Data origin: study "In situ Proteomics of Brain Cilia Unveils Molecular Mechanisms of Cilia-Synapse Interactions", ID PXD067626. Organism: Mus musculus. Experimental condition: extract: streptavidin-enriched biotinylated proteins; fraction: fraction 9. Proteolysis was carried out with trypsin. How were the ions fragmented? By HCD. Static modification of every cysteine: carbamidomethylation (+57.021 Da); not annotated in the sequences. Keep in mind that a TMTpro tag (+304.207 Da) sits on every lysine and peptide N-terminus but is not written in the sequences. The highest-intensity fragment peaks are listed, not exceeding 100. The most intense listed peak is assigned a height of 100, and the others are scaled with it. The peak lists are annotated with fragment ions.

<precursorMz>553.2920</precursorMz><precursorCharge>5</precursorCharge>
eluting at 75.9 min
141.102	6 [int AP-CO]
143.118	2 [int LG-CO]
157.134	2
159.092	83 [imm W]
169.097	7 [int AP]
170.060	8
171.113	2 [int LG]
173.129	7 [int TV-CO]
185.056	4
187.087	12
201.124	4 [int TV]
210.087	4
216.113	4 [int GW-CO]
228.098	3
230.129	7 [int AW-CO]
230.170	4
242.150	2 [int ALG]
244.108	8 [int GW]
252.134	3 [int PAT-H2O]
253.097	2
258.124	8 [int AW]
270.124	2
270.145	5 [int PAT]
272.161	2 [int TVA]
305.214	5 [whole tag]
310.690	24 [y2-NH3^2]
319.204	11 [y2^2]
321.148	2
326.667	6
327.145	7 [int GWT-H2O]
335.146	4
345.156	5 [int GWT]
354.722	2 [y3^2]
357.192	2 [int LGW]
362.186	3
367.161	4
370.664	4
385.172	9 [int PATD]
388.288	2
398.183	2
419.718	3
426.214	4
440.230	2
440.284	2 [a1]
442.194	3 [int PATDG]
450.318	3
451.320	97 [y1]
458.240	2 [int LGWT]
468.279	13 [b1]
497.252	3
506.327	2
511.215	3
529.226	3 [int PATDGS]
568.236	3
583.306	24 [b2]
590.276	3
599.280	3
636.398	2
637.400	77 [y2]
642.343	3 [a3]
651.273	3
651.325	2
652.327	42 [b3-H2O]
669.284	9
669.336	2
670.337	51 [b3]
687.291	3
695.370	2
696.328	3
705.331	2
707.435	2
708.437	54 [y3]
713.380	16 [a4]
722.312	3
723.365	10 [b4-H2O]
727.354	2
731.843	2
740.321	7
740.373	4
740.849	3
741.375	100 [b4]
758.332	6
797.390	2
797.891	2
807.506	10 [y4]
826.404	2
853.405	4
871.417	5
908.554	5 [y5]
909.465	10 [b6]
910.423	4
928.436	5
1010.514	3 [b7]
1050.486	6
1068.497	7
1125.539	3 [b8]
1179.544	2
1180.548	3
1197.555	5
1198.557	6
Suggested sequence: YDSAPATDGSGTALGWTVAWK (prob. 99%)
Modifications: only the fixed ones
Monoisotopic mass: 2761.4208 Da
Share of listed intensity explained: 78%
Backbone bonds with an ion: 12 of 20
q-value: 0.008
Organism: Streptomyces avidinii
Measured neutral mass: 2761.424 Da
Order not fixed by the main ion series: P5-A6, G9-W16